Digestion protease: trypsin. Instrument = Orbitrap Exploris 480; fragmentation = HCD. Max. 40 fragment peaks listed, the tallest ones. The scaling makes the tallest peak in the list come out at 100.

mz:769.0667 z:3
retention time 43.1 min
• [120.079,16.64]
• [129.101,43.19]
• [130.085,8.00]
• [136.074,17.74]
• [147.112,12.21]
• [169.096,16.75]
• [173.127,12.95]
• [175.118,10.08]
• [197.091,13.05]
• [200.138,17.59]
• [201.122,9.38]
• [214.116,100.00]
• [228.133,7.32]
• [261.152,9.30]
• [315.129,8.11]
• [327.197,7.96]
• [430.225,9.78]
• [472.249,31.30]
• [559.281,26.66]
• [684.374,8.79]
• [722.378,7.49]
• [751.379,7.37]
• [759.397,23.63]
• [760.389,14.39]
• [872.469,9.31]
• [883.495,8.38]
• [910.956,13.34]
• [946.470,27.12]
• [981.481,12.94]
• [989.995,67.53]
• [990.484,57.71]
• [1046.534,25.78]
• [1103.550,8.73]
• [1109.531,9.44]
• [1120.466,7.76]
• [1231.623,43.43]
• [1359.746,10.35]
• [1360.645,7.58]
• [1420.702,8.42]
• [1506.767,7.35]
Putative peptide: no peptide assigned